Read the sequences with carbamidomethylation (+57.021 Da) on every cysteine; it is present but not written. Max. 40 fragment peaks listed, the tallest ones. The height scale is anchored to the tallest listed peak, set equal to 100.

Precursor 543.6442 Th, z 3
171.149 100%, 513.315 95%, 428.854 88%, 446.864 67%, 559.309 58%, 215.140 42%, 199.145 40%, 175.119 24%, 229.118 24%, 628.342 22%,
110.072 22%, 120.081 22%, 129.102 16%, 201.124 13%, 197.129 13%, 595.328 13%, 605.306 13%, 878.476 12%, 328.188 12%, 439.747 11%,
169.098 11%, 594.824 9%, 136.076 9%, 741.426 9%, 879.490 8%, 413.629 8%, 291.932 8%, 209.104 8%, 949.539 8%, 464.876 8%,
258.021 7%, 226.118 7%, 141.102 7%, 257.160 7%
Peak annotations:
- y1, 175.119
- y4, 513.315
- y4 2+, 257.160
- y5, 628.342
- y6, 741.426
- y7, 878.476
- y7 2+, 439.747
- y10 2+, 559.309
- y11 2+, 594.824
- b2, 199.145
- b3, 328.188
- a2, 171.149
- int AP-CO, 141.102
- int AP, 169.098
- int VE-CO, 201.124
- int AH, 209.104
- int PQ, 226.118
- int VE, 229.118
- int PAAHLD, 605.306
- imm H, 110.072
Candidates, best first:
1. VVEIAPAAHLDPQLR: 99%
Modified residues: none
Elemental formula: C73H121N21O21
Error: +3.8 ppm
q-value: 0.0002
From protein: Pyruvate carboxylase, mitochondrial (PC, P11498)
Location: 274-288

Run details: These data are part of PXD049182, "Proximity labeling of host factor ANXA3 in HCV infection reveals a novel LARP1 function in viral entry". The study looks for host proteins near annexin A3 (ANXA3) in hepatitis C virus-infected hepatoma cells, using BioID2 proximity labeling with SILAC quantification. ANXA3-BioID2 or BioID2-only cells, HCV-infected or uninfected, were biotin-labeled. Recorded for this sample: organism: Homo sapiens; hepatitis C virus; strain: Huh7.5; material: cell lysate streptavidin pull-down; extract: biotinylated proteins, streptavidin enrichment, in-gel trypsin digest. The protease here was trypsin. Fragmentation was carried out by HCD, with Q Exactive as the instrument.